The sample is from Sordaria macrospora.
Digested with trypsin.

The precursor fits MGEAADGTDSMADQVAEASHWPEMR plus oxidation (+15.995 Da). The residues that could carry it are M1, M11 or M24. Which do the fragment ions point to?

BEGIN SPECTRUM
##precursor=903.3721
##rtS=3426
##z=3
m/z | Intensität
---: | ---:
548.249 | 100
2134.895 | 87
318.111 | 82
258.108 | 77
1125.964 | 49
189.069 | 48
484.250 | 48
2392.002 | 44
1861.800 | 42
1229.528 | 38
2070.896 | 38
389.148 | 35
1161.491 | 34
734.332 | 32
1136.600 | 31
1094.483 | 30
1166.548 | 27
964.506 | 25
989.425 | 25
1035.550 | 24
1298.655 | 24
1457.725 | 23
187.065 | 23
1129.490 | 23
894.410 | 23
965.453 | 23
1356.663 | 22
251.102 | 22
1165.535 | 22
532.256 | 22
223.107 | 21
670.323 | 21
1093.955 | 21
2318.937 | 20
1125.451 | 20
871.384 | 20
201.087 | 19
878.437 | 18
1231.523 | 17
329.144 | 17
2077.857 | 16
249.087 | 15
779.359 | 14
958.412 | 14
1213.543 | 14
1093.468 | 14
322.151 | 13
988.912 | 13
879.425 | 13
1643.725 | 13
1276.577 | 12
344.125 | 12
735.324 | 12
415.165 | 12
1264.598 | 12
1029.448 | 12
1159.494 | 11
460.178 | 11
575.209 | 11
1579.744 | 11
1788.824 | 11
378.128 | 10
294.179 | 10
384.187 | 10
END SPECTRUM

Position of the modification: M24. Written out: MGEAADGTDSMADQVAEASHWPEM[Oxidation]R. On the basis of y4+ at 548.249, y5+ at 734.332 and y10+ at 1229.528, the site that fits is M24, not M11. Ion evidence (b2+ at 189.069, b3+ at 318.111 and y4+ at 548.249) fits M24, not M1.

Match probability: 0.99
Assigned peaks:
189.069 b2+
258.108 internal GEA
318.111 b3+
322.151 y2+
329.144 internal GEAA
389.148 b4+
460.178 b5+
484.250 y4-CH4SO+
548.249 y4+
575.209 b6+
670.323 y5-CH4SO+
734.332 y5+
871.384 y6+
958.412 y7+
965.453 y8-CH4SO+
1029.448 y8+
1165.535 y10-CH4SO+
1166.548 y10-CH4SO+ M+1
1229.528 y10+
1264.598 y11-CH4SO+